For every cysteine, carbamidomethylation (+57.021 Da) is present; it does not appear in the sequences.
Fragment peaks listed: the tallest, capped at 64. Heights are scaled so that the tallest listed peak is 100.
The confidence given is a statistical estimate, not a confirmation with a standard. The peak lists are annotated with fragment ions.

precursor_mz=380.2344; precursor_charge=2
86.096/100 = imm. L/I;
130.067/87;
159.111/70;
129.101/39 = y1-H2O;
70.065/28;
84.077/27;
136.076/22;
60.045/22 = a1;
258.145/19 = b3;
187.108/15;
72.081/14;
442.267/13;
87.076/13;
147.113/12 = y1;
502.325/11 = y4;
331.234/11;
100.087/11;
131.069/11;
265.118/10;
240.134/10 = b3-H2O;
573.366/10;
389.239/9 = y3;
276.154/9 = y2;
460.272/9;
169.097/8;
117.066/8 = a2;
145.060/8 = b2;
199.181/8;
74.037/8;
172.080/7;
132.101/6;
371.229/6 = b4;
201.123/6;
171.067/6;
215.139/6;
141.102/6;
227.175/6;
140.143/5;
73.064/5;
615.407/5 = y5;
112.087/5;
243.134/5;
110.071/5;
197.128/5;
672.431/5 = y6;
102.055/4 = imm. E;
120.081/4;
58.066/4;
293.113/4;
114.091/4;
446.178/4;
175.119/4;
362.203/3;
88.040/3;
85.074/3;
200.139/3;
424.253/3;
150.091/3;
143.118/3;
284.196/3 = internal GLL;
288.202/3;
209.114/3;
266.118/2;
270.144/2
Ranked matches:
- SGLLIEK - 99%
Mods: none
Mass error: +0.6 ppm
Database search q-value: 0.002
Measured neutral mass: 758.454 Da
Specificity: one end was not made by the enzyme

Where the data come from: The sample is from Mus musculus. Experimental condition: strain: C57BL/6N; material: colonic mucus, MUC2 gel band; genotype: wild type. Enzyme: trypsin. Mass spectrometer: Q Exactive HF.